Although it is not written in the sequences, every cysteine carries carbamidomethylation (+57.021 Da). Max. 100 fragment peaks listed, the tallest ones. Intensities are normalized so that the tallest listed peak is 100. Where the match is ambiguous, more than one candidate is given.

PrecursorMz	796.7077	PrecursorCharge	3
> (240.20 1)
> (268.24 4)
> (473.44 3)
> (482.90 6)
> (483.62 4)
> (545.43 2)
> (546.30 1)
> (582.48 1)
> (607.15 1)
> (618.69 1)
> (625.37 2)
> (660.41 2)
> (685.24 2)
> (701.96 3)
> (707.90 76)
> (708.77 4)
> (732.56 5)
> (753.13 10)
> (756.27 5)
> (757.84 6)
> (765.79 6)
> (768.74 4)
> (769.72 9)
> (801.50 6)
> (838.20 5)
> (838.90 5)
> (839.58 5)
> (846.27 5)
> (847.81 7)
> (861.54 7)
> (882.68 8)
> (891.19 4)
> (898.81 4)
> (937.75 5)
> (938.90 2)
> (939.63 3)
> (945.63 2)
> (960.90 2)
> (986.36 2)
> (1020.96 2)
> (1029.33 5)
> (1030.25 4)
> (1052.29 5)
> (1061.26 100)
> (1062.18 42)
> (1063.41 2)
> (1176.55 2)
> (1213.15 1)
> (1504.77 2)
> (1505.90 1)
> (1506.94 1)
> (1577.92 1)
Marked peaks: y4 545.43, y8²⁺ 473.44, y14 1504.77, y14²⁺ 753.13, y16²⁺ 838.90, y17²⁺ 882.68, y20²⁺ 1061.26, y20³⁺ 707.90, b2 268.24, b5 625.37, b7 769.72, y15-H2O²⁺ 801.50, y4+i 546.30, y14+i 1505.90
Top hit: (+26)-LQPM(ox)ISGDGQGTTDGEVDKNQR (less likely, 35%)

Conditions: The sample was sourced from Arabidopsis thaliana. Cleaved with trypsin. The mass spectrometer used for acquisition was LTQ Orbitrap Velos. Fragments were measured at unit resolution, so match them within 0.5 m/z.